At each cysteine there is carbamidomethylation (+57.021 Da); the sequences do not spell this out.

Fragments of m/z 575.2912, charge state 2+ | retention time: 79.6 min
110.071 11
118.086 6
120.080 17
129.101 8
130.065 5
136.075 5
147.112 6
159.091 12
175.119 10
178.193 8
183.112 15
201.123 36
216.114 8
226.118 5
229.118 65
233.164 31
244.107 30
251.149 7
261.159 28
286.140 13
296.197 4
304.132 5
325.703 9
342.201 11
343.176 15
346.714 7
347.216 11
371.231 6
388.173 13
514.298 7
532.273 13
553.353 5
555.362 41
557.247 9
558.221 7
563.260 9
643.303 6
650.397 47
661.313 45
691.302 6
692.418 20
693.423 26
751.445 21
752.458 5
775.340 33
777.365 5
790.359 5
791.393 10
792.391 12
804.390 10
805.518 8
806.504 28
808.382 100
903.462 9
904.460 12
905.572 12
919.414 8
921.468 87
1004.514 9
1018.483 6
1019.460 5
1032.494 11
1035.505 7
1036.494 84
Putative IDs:
#1 IDLFEREEV (0.99)
Formula: C51H80N12O18
Mass error: -3.0 ppm
Backbone bonds with an ion: 7 of 8
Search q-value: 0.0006
Precursor neutral mass: 1148.568 Da
Residues whose order the peaks leave open: R6-E7
Explained peaks: y6 808.382 | y7 921.468 | y8 1036.494 | b2 229.118 | y5 661.313 | a2 201.123 | internal-LF-CO 233.164 | internal-LF 261.159 | Imm-F 120.080 | y4 532.273 | b3 342.201 | b8 1032.494 | b7 903.462 | y8-H2O 1018.483 | y1 118.086 | y5-H2O 643.303 | y8-NH3 1019.460

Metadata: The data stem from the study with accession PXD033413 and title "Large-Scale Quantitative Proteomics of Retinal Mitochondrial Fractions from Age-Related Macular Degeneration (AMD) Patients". Sample origin: Homo sapiens. Proteolysis was carried out with trypsin. Mass spectrometer: Orbitrap Fusion Lumos.